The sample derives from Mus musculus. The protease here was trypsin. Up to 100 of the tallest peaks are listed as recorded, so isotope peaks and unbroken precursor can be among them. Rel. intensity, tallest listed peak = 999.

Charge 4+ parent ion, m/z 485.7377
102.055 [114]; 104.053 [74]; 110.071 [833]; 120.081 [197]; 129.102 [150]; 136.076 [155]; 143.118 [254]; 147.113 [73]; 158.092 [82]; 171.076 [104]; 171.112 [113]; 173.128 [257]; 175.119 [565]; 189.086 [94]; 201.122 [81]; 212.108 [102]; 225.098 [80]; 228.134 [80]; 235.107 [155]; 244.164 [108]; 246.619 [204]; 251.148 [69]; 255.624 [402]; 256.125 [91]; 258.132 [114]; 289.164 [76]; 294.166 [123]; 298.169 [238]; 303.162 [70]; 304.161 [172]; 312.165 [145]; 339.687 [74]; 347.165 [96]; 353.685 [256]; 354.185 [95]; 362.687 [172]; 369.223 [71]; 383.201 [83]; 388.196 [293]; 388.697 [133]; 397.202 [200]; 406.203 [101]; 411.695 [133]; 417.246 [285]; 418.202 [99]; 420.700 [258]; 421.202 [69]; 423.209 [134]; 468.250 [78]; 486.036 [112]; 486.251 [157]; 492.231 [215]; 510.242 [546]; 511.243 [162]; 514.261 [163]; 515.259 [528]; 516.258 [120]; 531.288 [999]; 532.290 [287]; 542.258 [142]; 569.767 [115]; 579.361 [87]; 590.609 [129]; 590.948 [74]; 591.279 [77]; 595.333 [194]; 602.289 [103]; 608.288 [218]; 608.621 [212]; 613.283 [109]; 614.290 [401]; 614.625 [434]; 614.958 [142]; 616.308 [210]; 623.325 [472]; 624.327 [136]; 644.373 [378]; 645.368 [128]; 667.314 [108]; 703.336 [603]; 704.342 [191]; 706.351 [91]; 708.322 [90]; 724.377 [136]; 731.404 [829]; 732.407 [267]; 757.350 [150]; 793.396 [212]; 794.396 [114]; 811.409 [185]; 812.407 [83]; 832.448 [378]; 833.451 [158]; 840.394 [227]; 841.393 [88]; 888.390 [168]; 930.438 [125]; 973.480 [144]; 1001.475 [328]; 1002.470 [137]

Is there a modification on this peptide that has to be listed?
No, there is none to report.

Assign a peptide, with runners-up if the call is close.
VADRSPTEMLHSTPAGDR (0.99)

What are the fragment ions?
Imm-E	102.055
Imm-M	104.053
Imm-H	110.071
a2	143.118
y1-NH3	158.092
b2	171.112
y1	175.119
y5^2	258.132
y3	347.165
y8-H2O^2	411.695
y4	418.202
y8^2	420.700
y8^2 M+1	421.202
y5	515.259
y5 M+1	516.258
b10-NH3^2	542.258
y16^3	590.609
y16^3 M+1	590.948
y16^3 M+2	591.279
y17^3	614.290
y17^3 M+1	614.625
y17^3 M+2	614.958
y6	616.308
y7	703.336
y7 M+1	704.342
y8	840.394
y8 M+1	841.393
Apparently also in the isolation window: RHESLTSLNLER (3+), giving b2 294.166, y2 304.161, y3 417.246, b3 423.209, b4 510.242, y4 531.288, b5 623.325, y5 644.373, b6 724.377, y6 731.404, b7 811.409, y7 832.448